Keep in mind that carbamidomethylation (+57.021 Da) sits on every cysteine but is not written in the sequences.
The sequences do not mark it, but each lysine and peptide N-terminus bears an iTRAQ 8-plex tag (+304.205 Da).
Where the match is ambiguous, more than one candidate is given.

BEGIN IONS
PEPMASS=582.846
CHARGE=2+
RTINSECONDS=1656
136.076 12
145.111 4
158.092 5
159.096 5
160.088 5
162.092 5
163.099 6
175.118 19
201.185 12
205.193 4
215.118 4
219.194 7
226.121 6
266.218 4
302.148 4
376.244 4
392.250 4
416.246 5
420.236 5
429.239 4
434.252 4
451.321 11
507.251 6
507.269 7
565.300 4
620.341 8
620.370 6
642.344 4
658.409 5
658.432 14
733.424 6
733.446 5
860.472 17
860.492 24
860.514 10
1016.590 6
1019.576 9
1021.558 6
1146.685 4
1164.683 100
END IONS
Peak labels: y1-NH3 (158.092), y1 (175.118), y2-NH3 (215.118), y3-NH3 (302.148), b1 (392.250), b2 (507.269), b3 (620.370), y6 (658.432), b4 (733.446)
Putative peptide: SDLLLSGR, confident, 98%
Modified residues: only the fixed ones; Elemental formula: C43[13C]7H89N14[15N]O16; Theoretical neutral mass: 1163.6817 Da; Share of listed intensity explained: 18%; Source protein: Protein arginine N-methyltransferase 5 (PRMT5, A0ABI7XKM1)

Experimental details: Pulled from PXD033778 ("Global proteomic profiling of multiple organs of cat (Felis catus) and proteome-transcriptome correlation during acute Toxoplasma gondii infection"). The sample derives from Felis catus. Recorded for this sample: time: 7 days post-infection. Proteolytic enzyme: trypsin. Measurements were performed with TripleTOF 5600 as the instrument.